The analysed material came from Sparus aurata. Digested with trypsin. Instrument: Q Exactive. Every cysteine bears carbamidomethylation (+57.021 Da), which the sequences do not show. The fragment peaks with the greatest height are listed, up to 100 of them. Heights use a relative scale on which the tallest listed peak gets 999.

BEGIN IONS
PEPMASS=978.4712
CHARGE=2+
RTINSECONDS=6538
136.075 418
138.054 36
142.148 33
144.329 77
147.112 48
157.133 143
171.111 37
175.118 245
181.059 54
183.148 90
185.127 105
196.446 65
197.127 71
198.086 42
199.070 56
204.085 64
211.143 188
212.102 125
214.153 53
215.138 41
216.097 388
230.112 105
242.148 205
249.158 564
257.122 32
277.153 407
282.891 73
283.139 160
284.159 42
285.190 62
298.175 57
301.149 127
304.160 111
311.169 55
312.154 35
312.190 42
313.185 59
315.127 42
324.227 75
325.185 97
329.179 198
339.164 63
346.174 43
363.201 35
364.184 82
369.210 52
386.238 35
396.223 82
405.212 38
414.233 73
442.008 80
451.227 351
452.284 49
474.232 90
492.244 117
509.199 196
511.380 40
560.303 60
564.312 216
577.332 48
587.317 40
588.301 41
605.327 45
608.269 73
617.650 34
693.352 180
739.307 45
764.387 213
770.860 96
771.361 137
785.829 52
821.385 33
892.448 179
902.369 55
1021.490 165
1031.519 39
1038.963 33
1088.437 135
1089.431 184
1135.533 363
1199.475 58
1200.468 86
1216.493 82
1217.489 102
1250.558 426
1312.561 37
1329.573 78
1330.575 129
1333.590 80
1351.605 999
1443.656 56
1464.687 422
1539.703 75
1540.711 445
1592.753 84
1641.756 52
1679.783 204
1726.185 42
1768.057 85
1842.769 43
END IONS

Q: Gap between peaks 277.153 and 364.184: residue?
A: The spacing comes out at 87.031. That corresponds to serine (S), residue mass 87.032.

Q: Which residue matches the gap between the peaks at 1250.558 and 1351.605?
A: Observed 101.047, residue mass 101.048, matched to threonine (T).

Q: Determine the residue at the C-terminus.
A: Arginine (R)

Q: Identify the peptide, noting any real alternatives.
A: YLSQLTDNEQAEIFER (99%)

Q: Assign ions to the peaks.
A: 175.118 -> y1, 304.160 -> y2, 451.227 -> y3, 564.312 -> y4, 693.352 -> y5, 764.387 -> y6, 892.448 -> y7, 1021.490 -> y8, 1135.533 -> y9, 1250.558 -> y10, 1351.605 -> y11, 1464.687 -> y12, 1592.753 -> y13, 1679.783 -> y14, 277.153 -> b2, 364.184 -> b3, 492.244 -> b4, 605.327 -> b5, 1333.590 -> y11-H2O, 346.174 -> b3-H2O, 474.232 -> b4-H2O, 587.317 -> b5-H2O, 588.301 -> b5-NH3, 249.158 -> a2, 577.332 -> a5, 197.127 -> internal LT-H2O, 198.086 -> internal SQ-H2O, 215.138 -> internal LT, 216.097 -> internal SQ, 311.169 -> internal LSQ-H2O, 329.179 -> internal LSQ, 136.075 -> imm. Y
Probable second peptide in the scan: AIGATPLIQGEYMVSCDK [z=2] - 147.112 -> y1, 185.127 -> b2, 242.148 -> b3, 313.185 -> b4, 414.233 -> b5, 509.199 -> y4, 608.269 -> y5, 739.307 -> y6, 902.369 -> y7, 1088.437 -> y9, 1216.493 -> y10, 1329.573 -> y11, 1539.703 -> y13